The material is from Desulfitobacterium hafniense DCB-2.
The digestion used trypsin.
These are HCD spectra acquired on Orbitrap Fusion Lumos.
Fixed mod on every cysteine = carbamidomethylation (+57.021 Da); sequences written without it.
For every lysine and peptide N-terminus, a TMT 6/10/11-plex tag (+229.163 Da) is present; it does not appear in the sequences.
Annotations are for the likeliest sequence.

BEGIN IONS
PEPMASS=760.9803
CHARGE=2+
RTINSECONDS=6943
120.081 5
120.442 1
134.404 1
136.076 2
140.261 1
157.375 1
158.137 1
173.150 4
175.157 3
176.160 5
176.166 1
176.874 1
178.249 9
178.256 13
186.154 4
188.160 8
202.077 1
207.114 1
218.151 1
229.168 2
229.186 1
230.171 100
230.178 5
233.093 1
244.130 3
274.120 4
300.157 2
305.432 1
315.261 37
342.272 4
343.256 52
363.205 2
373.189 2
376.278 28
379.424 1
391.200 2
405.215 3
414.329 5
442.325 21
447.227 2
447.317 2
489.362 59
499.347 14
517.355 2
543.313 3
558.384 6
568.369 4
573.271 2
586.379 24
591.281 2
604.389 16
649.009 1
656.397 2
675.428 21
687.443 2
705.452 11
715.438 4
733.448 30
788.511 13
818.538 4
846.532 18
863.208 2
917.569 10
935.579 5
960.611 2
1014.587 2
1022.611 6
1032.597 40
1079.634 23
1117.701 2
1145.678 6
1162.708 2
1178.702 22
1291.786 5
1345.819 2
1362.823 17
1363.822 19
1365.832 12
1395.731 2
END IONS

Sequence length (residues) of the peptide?
10 residues in total.

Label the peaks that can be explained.
y1+ +K (376.278), y2+ +L (489.362), y3+ +D (604.389), y4+ +A (675.428), y5+ +I (788.511), y6+ +F (935.579), y7+ +S (1022.611), y8+ +G (1079.634), y9+ +V (1178.702), b1+ +I (343.256), b2+ +V (442.325), b3+ +G (499.347), b4+ +S (586.379), b5+ +F (733.448), b6+ +I (846.532), b7+ +A (917.569), b8+ +D (1032.597), b9+ +L (1145.678), b4-H2O+ (568.369), b5-H2O+ (715.438), b8-H2O+ (1014.587), a1+ (315.261), a2+ (414.329), a4+ (558.384), a5+ (705.452), a6+ (818.538), VGS internal (244.130), IAD internal (300.157), VGSF internal (391.200), GSFI internal (405.215), FIAD internal (447.227), Imm-F (120.081), tag ion (230.171)

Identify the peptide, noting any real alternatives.
IVGSFIADLK [99%]

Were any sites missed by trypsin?
It has none.

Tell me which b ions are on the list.
b1, b2, b3, b4, b5, b6, b7, b8 and b9.